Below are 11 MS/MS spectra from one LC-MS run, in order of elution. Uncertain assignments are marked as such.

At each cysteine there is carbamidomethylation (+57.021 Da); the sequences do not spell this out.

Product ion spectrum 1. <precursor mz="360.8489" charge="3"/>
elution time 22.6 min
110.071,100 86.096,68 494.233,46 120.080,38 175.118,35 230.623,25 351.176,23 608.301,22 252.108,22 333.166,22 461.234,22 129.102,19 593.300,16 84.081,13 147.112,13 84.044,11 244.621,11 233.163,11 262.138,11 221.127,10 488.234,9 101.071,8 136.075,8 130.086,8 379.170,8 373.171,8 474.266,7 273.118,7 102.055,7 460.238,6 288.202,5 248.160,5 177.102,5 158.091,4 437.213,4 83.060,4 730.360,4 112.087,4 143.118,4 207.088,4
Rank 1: HNVHVGFDR (secure, 99%)
Mods: none; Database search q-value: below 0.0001
Fragment ions:
110.071,100 [imm. H] 86.096,68 [?] 494.233,46 [y4] 120.080,38 [imm. F] 175.118,35 [y1] 230.623,25 [?] 351.176,23 [b3] 608.301,22 [?] 252.108,22 [b2] 333.166,22 [b3-H2O] 461.234,22 [?] 129.102,19 [?] 593.300,16 [y5] 84.081,13 [?] 147.112,13 [?] 84.044,11 [?] 244.621,11 [b4²⁺] 233.163,11 [?] 262.138,11 [?] 221.127,10 [?] 488.234,9 [b4] 101.071,8 [?] 136.075,8 [?] 130.086,8 [?] 379.170,8 [?] 373.171,8 [?] 474.266,7 [?] 273.118,7 [y2-NH3] 102.055,7 [?] 460.238,6 [a4] 288.202,5 [?] 248.160,5 [?] 177.102,5 [?] 158.091,4 [y1-NH3] 437.213,4 [y3] 83.060,4 [?] 730.360,4 [y6] 112.087,4 [imm. R-NH3] 143.118,4 [?] 207.088,4 [?]

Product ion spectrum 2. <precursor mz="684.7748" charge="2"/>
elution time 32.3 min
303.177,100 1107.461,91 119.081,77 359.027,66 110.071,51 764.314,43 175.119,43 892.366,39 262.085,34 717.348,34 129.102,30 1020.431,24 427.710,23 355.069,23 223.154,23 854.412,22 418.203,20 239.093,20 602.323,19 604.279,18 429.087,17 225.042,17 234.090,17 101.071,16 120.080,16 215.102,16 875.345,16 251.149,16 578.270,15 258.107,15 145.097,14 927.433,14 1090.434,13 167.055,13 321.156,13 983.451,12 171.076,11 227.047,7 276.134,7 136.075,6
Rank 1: TCSQQCWDQR (secure, 99%)
Mods: only the fixed ones; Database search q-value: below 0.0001
Fragment ions:
303.177,100 [y2] 1107.461,91 [y8] 119.081,77 [?] 359.027,66 [?] 110.071,51 [?] 764.314,43 [y5] 175.119,43 [y1] 892.366,39 [y6] 262.085,34 [b2] 717.348,34 [?] 129.102,30 [?] 1020.431,24 [y7] 427.710,23 [?] 355.069,23 [?] 223.154,23 [?] 854.412,22 [?] 418.203,20 [y3] 239.093,20 [?] 602.323,19 [?] 604.279,18 [y4] 429.087,17 [?] 225.042,17 [?] 234.090,17 [a2] 101.071,16 [imm. Q] 120.080,16 [?] 215.102,16 [?] 875.345,16 [y6-NH3] 251.149,16 [?] 578.270,15 [?] 258.107,15 [?] 145.097,14 [?] 927.433,14 [?] 1090.434,13 [y8-NH3] 167.055,13 [?] 321.156,13 [?] 983.451,12 [?] 171.076,11 [?] 227.047,7 [?] 276.134,7 [?] 136.075,6 [?]

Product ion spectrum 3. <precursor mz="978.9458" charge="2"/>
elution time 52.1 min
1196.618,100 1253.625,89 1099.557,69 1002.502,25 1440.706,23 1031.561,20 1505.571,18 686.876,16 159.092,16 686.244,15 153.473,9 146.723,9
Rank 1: WSDEGEGPPPGVSEEEKK (uncertain, 60%)
Fragment ions:
1196.618,100 [y11] 1253.625,89 [y12] 1099.557,69 [y10] 1002.502,25 [y9] 1440.706,23 [?] 1031.561,20 [?] 1505.571,18 [?] 686.876,16 [?] 159.092,16 [imm. W] 686.244,15 [b6-H2O] 153.473,9 [?] 146.723,9 [?]

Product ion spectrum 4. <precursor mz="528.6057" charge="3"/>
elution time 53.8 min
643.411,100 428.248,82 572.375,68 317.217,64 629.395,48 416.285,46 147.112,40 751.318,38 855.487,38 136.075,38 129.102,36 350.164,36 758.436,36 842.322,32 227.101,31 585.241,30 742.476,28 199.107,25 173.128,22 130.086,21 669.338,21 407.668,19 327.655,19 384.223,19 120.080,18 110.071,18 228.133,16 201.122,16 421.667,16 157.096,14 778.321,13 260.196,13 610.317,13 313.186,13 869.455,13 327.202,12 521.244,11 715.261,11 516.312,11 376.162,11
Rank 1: VGM(+15.99)HSGPCVAGVVGLK (secure, 99%)
Mods: oxidation on M3; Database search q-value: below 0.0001
Fragment ions:
643.411,100 [y7] 428.248,82 [?] 572.375,68 [y6] 317.217,64 [y3] 629.395,48 [?] 416.285,46 [y4] 147.112,40 [y1] 751.318,38 [?] 855.487,38 [?] 136.075,38 [?] 129.102,36 [a2] 350.164,36 [?] 758.436,36 [?] 842.322,32 [b8] 227.101,31 [?] 585.241,30 [b6] 742.476,28 [y8] 199.107,25 [?] 173.128,22 [?] 130.086,21 [y1-NH3] 669.338,21 [?] 407.668,19 [?] 327.655,19 [?] 384.223,19 [?] 120.080,18 [?] 110.071,18 [imm. H] 228.133,16 [internal-VAG] 201.122,16 [?] 421.667,16 [b8²⁺] 157.096,14 [b2] 778.321,13 [b8-CH4SO] 260.196,13 [y2] 610.317,13 [?] 313.186,13 [internal-GVVG] 869.455,13 [?] 327.202,12 [internal-VAGV] 521.244,11 [b6-CH4SO] 715.261,11 [?] 516.312,11 [?] 376.162,11 [?]

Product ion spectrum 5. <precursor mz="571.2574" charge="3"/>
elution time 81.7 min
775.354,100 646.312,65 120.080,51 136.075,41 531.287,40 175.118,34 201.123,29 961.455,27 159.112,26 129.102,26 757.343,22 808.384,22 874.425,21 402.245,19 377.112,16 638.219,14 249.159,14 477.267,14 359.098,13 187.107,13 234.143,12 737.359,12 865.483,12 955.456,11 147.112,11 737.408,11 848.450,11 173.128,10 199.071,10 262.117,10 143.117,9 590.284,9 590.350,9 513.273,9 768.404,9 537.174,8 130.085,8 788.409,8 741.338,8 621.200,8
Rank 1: FNCDTLSVEDENLR (secure, 99%)
Mods: only the fixed ones; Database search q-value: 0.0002
Fragment ions:
775.354,100 [y6] 646.312,65 [y5] 120.080,51 [imm. F] 136.075,41 [?] 531.287,40 [y4] 175.118,34 [y1] 201.123,29 [internal-LS] 961.455,27 [y8] 159.112,26 [internal-SV-CO] 129.102,26 [?] 757.343,22 [y6-H2O] 808.384,22 [?] 874.425,21 [y7] 402.245,19 [y3] 377.112,16 [internal-CDT] 638.219,14 [b5] 249.159,14 [?] 477.267,14 [?] 359.098,13 [internal-CDT-H2O] 187.107,13 [internal-SV] 234.143,12 [?] 737.359,12 [?] 865.483,12 [?] 955.456,11 [?] 147.112,11 [?] 737.408,11 [?] 848.450,11 [?] 173.128,10 [internal-LS-CO] 199.071,10 [?] 262.117,10 [b2] 143.117,9 [?] 590.284,9 [?] 590.350,9 [?] 513.273,9 [y4-H2O] 768.404,9 [?] 537.174,8 [b4] 130.085,8 [?] 788.409,8 [?] 741.338,8 [?] 621.200,8 [b5-NH3]

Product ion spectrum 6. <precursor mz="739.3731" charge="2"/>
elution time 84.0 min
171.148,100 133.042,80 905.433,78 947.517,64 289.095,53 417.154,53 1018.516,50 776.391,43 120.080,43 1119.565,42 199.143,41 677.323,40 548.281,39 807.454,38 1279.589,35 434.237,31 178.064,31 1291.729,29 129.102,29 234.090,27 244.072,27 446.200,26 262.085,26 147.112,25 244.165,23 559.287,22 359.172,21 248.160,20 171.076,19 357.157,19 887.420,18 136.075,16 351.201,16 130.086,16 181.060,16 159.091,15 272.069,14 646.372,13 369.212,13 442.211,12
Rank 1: VVCTIEVENWTK (secure, 99%)
Mods: only the fixed ones; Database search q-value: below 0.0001
Fragment ions:
171.148,100 [a2] 133.042,80 [imm. C(cam)] 905.433,78 [y7] 947.517,64 [?] 289.095,53 [?] 417.154,53 [?] 1018.516,50 [y8] 776.391,43 [y6] 120.080,43 [?] 1119.565,42 [y9] 199.143,41 [b2] 677.323,40 [y5] 548.281,39 [y4] 807.454,38 [?] 1279.589,35 [y10] 434.237,31 [y3] 178.064,31 [?] 1291.729,29 [?] 129.102,29 [y1-H2O] 234.090,27 [internal-CT-CO] 244.072,27 [internal-CT-H2O] 446.200,26 [?] 262.085,26 [internal-CT] 147.112,25 [y1] 244.165,23 [?] 559.287,22 [?] 359.172,21 [b3] 248.160,20 [y2] 171.076,19 [?] 357.157,19 [?] 887.420,18 [y7-H2O] 136.075,16 [?] 351.201,16 [?] 130.086,16 [y1-NH3] 181.060,16 [?] 159.091,15 [imm. W] 272.069,14 [?] 646.372,13 [?] 369.212,13 [?] 442.211,12 [b4-H2O]

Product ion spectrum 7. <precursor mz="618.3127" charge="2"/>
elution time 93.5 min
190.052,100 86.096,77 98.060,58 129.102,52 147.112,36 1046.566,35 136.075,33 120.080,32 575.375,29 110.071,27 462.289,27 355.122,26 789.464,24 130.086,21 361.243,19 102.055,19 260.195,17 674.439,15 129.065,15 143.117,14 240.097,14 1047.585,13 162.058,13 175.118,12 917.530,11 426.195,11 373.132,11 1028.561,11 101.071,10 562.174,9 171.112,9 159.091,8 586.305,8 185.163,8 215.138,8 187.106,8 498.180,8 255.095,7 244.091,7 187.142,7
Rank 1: (+42.01)-M(+15.99)EQDVLTTLK (secure, 99%)
Mods: acetylation on the N-terminus and oxidation on M1; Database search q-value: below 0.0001
Fragment ions:
190.052,100 [b1] 86.096,77 [imm. L/I] 98.060,58 [?] 129.102,52 [y1-H2O] 147.112,36 [y1] 1046.566,35 [y9] 136.075,33 [?] 120.080,32 [?] 575.375,29 [y5] 110.071,27 [?] 462.289,27 [y4] 355.122,26 [internal-EQD-H2O] 789.464,24 [y7] 130.086,21 [y1-NH3] 361.243,19 [y3] 102.055,19 [imm. E] 260.195,17 [y2] 674.439,15 [y6] 129.065,15 [?] 143.117,14 [?] 240.097,14 [?] 1047.585,13 [?] 162.058,13 [a1] 175.118,12 [?] 917.530,11 [y8] 426.195,11 [?] 373.132,11 [internal-EQD] 1028.561,11 [y9-H2O] 101.071,10 [imm. Q] 562.174,9 [b4] 171.112,9 [?] 159.091,8 [?] 586.305,8 [?] 185.163,8 [?] 215.138,8 [internal-LT] 187.106,8 [?] 498.180,8 [b4-CH4SO] 255.095,7 [b2-CH4SO] 244.091,7 [internal-QD] 187.142,7 [internal-LT-CO]

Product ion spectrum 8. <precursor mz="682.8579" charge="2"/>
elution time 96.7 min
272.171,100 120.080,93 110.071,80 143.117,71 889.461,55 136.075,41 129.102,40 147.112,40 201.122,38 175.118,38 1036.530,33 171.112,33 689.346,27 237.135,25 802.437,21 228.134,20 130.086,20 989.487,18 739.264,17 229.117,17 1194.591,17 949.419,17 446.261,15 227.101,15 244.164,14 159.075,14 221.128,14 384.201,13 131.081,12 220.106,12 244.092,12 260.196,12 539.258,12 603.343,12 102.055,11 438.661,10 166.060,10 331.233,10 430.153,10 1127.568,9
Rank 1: GLGTFSLNEDALK (secure, 99%)
Mods: none; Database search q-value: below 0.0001
Fragment ions:
272.171,100 [?] 120.080,93 [imm. F] 110.071,80 [?] 143.117,71 [a2] 889.461,55 [y8] 136.075,41 [?] 129.102,40 [y1-H2O] 147.112,40 [y1] 201.122,38 [internal-SL] 175.118,38 [?] 1036.530,33 [y9] 171.112,33 [b2] 689.346,27 [y6] 237.135,25 [?] 802.437,21 [y7] 228.134,20 [b3] 130.086,20 [y1-NH3] 989.487,18 [?] 739.264,17 [?] 229.117,17 [?] 1194.591,17 [y11] 949.419,17 [?] 446.261,15 [y4] 227.101,15 [?] 244.164,14 [?] 159.075,14 [internal-GT] 221.128,14 [?] 384.201,13 [?] 131.081,12 [internal-GT-CO] 220.106,12 [?] 244.092,12 [internal-NE] 260.196,12 [y2] 539.258,12 [?] 603.343,12 [?] 102.055,11 [imm. E] 438.661,10 [?] 166.060,10 [?] 331.233,10 [y3] 430.153,10 [internal-NEDA] 1127.568,9 [?]

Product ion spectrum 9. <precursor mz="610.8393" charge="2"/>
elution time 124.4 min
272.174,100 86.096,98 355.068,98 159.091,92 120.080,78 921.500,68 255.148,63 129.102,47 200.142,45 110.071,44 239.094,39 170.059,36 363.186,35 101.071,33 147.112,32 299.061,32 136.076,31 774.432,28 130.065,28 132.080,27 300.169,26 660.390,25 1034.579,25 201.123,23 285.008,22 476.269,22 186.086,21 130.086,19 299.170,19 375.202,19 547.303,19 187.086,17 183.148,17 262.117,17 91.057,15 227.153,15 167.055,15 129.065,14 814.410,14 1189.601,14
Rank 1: WLFNLALSEK (secure, 99%)
Mods: none; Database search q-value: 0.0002
Fragment ions:
272.174,100 [a2] 86.096,98 [imm. L/I] 355.068,98 [?] 159.091,92 [imm. W] 120.080,78 [imm. F] 921.500,68 [y8] 255.148,63 [?] 129.102,47 [y1-H2O] 200.142,45 [?] 110.071,44 [?] 239.094,39 [?] 170.059,36 [?] 363.186,35 [y3] 101.071,33 [?] 147.112,32 [y1] 299.061,32 [?] 136.076,31 [?] 774.432,28 [y7] 130.065,28 [?] 132.080,27 [?] 300.169,26 [b2] 660.390,25 [y6] 1034.579,25 [y9] 201.123,23 [internal-LS] 285.008,22 [?] 476.269,22 [y4] 186.086,21 [?] 130.086,19 [y1-NH3] 299.170,19 [internal-NLA] 375.202,19 [internal-LFN] 547.303,19 [y5] 187.086,17 [?] 183.148,17 [?] 262.117,17 [internal-FN] 91.057,15 [?] 227.153,15 [?] 167.055,15 [?] 129.065,14 [?] 814.410,14 [?] 1189.601,14 [?]

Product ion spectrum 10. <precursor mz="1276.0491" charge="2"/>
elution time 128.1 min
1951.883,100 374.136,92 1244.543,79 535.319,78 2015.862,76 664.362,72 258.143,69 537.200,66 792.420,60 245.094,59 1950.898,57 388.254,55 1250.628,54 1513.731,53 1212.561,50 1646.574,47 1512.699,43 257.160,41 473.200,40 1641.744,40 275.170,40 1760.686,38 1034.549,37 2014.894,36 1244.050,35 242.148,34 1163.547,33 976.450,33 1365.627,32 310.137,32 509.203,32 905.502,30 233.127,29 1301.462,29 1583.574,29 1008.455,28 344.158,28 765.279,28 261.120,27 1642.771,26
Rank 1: YPM(+15.99)EPM(+15.99)EEFDSEEIQEFLQK (secure, 99%)
Mods: oxidation on M3 and oxidation on M6; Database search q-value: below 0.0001
Fragment ions:
1951.883,100 [?] 374.136,92 [internal-PM(+15.99)E] 1244.543,79 [?] 535.319,78 [y4] 2015.862,76 [?] 664.362,72 [y5] 258.143,69 [y2-NH3] 537.200,66 [b4] 792.420,60 [y6] 245.094,59 [internal-PM(+15.99)] 1950.898,57 [?] 388.254,55 [y3] 1250.628,54 [y10] 1513.731,53 [?] 1212.561,50 [?] 1646.574,47 [b13] 1512.699,43 [y12] 257.160,41 [y2-H2O] 473.200,40 [b4-CH4SO] 1641.744,40 [y13] 275.170,40 [y2] 1760.686,38 [?] 1034.549,37 [y8] 2014.894,36 [y16] 1244.050,35 [?] 242.148,34 [internal-IQ] 1163.547,33 [?] 976.450,33 [?] 1365.627,32 [y11] 310.137,32 [?] 509.203,32 [a4] 905.502,30 [y7] 233.127,29 [a2] 1301.462,29 [b10] 1583.574,29 [?] 1008.455,28 [?] 344.158,28 [b3-CH4SO] 765.279,28 [?] 261.120,27 [b2] 1642.771,26 [?]

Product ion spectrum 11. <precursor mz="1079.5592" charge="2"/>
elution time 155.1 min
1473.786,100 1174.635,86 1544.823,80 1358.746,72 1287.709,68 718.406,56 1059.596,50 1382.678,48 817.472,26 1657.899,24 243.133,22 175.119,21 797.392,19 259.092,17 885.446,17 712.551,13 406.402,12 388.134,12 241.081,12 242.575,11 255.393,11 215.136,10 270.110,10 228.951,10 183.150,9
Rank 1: LEEELADALDELVTSEILR (secure, 99%)
Mods: none; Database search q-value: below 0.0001
Fragment ions:
1473.786,100 [y13] 1174.635,86 [y10] 1544.823,80 [y14] 1358.746,72 [y12] 1287.709,68 [y11] 718.406,56 [y6] 1059.596,50 [y9] 1382.678,48 [?] 817.472,26 [y7] 1657.899,24 [y15] 243.133,22 [b2] 175.119,21 [y1] 797.392,19 [?] 259.092,17 [internal-EE] 885.446,17 [y16-NH3²⁺] 712.551,13 [?] 406.402,12 [?] 388.134,12 [internal-EEE] 241.081,12 [internal-EE-H2O] 242.575,11 [?] 255.393,11 [?] 215.136,10 [a2] 270.110,10 [?] 228.951,10 [?] 183.150,9 [?]

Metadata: The analysed material came from Mytilus edulis. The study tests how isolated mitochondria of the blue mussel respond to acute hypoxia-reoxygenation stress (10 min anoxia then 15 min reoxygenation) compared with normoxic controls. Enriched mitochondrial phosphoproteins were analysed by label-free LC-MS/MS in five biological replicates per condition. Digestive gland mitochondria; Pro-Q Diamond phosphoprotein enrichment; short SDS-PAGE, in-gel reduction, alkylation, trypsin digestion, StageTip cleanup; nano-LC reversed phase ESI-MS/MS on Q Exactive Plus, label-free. The sample: material: digestive gland mitochondria; extract: phosphoprotein enrichment; treatment: normoxic control. The peptides come from proteins digested with trypsin.